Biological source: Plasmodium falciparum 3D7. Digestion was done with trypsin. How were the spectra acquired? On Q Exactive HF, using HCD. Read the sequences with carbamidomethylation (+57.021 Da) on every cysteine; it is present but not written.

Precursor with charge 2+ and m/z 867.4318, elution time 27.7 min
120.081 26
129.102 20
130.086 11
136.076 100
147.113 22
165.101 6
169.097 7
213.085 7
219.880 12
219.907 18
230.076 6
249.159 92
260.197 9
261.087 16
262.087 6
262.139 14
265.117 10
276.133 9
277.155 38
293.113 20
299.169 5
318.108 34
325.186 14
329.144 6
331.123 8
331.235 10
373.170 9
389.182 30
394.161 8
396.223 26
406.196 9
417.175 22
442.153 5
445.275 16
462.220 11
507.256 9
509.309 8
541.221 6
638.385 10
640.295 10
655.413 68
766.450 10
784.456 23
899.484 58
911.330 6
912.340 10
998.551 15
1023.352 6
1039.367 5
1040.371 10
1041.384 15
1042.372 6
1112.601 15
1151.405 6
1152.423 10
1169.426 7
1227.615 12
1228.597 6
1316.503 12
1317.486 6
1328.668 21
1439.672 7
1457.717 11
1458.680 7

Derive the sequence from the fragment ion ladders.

Given a precursor m/z of 867.4318 and a charge of 2+, the neutral mass equals 1732.849 Da.

Take water plus a proton (19.018) as the start and read the y series from the C-terminus:
y1 147.113: +128.095 = K
y2 260.197: +113.084 = L/I
y3 331.235: +71.038 = A
y4 445.275: +114.040 = N
y6 655.413: +210.138 = a gap that fits L/I + P (order open)
y7 784.456: +129.043 = E
y8 899.484: +115.028 = D
y9 998.551: +99.067 = V
y10 1112.601: +114.050 = N
y11 1227.615: +115.014 = D
y12 1328.668: +101.053 = T
y13 1457.717: +129.049 = E
Spacing between the final y ion and MH+: 276.14 = a gap that fits L/I + Y (order open)

b ions in order from the N-terminus, measured from a proton (1.007):
b2 277.155: +276.148 = a gap that fits L/I + Y (order open)
b3 406.196: +129.041 = E

That gives [gap 276.148]ETDNVDE[gap 210.138]NALK; these steps do not settle the rest. Read L as L or I.

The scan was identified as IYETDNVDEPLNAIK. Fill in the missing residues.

276.148 Da is IY, whose residues add up to 276.147.
210.138 Da is PL, whose residues add up to 210.137.
Peptide mass: 1732.852 Da (calculated).

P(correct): 0.99
Identified fragments:
| m/z | ion |
|---|---|
| 129.102 | y1-H2O |
| 130.086 | y1-NH3 |
| 136.076 | Y immonium |
| 147.113 | y1 |
| 230.076 | int DN |
| 249.159 | a2 |
| 260.197 | y2 |
| 265.117 | int YE-CO |
| 277.155 | b2 |
| 293.113 | int YE |
| 299.169 | int LNA |
| 325.186 | int PLN |
| 329.144 | int DNV |
| 331.123 | int TDN |
| 331.235 | y3 |
| 394.161 | int YET |
| 396.223 | int PLNA |
| 406.196 | b3 |
| 445.275 | y4 |
| 509.309 | int PLNAI |
| 638.385 | y6-NH3 |
| 655.413 | y6 |
| 766.450 | y7-H2O |
| 784.456 | y7 |
| 899.484 | y8 |
| 998.551 | y9 |
| 1112.601 | y10 |
| 1227.615 | y11 |
| 1328.668 | y12 |
| 1457.717 | y13 |